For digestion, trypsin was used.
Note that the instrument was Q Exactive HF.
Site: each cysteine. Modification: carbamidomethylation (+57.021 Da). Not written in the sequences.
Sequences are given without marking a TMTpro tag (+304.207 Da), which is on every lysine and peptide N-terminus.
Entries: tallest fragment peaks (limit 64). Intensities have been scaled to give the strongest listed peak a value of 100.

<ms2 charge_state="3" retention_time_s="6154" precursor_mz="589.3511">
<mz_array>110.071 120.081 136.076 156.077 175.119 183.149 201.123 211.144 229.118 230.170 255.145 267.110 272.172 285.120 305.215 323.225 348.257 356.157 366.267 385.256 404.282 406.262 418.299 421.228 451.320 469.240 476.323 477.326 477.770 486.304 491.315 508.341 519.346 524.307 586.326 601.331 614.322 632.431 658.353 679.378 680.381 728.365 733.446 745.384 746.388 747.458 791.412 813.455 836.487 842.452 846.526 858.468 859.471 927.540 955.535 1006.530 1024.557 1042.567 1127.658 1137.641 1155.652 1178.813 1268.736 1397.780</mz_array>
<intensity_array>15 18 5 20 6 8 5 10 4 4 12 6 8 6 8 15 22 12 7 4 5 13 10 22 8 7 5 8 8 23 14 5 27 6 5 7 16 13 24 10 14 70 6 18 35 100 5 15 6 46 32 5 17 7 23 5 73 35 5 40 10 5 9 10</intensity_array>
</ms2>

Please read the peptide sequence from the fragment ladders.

The precursor has m/z 589.3511 and charge 3+, which gives a neutral mass of 1765.031 Da.

For the y series, read from the C-terminus and start from water plus a proton (19.018):
y1 156.077: +137.059 = H
y2 285.120: +129.043 = E
y3 356.157: +71.037 = A
y4 469.240: +113.083 = L/I
y6 679.378: +210.138 = a gap (could be L/I + P, in either order)
Between the last y ion and the whole peptide (MH+): 1086.66 = a gap of unknown composition

b series | from N-terminus | start H+ (1.007):
b1 406.262: +405.255 = T with the terminal +304.21
b2 519.346: +113.084 = L/I
b3 632.431: +113.085 = L/I
b4 747.458: +115.027 = D
b5 846.526: +99.068 = V

The complement of y 679.378 lies 241.14 from b 846.526: a gap (could be L/I + Q, in either order)

Result: TLLDV[gap 241.14][gap 210.138]LAEH, incomplete where a mass is shown. Read L as L or I.

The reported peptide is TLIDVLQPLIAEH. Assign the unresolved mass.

LQ weighs 241.143, for the gap of 241.14.
PL weighs 210.137, for the gap of 210.138.
Its calculated mass is 1765.031 Da, and the precursor gives 1765.031.

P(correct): 99%
Matched peaks:
747.458  b4
846.526  b5
519.346  b2
156.077  y1
110.071  imm. H
406.262  b1
632.431  b3
356.157  y3
679.378  y6
305.215  intact tag
469.240  y4
267.110  y2-H2O
285.120  y2
524.307  PLIAE internal